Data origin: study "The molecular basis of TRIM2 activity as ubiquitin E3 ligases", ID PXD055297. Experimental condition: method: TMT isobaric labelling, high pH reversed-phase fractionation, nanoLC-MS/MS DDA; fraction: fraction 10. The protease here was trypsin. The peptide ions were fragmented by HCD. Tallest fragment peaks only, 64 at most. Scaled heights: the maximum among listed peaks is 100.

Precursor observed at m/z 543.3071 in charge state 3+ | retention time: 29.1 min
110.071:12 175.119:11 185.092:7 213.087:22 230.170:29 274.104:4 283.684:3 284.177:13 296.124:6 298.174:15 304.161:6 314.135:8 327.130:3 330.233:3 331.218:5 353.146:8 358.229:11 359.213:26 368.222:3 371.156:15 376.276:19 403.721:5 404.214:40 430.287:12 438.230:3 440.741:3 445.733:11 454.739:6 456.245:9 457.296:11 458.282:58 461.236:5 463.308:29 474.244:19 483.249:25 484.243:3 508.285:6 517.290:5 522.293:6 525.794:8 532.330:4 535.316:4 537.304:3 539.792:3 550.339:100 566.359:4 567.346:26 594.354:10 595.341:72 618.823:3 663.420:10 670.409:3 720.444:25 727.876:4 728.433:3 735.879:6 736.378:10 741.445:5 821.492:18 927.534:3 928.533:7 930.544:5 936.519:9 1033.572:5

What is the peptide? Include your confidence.
(+229.16)-Q(+0.98)VHPDTGISSK(+229.16) - almost certain

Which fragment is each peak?
y1 376.276 | y2 463.308 | y3 550.339 | y4 663.420 | y5 720.444 | y6 821.492 | y7 936.519 | y8 1033.572 | y8^2 517.290 | b1 359.213 | b2 458.282 | b3 595.341 | b3^2 298.174 | b5^2 404.214 | b6^2 454.739 | b7^2 483.249 | b8^2 539.792 | y3-H2O 532.330 | y8-H2O^2 508.285 | b6-H2O^2 445.733 | b7-H2O^2 474.244 | a1 331.218 | a2 430.287 | a3 567.346 | precursor-H2O^3 537.304 | int. PD-CO 185.092 | int. PD 213.087 | int. DTG 274.104 | int. PDT-H2O 296.124 | int. PDT 314.135 | int. PDTG 371.156 | int. PDTGI 484.243 | H immonium 110.071 | cleaved tag 230.170

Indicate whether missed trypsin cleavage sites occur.
None present.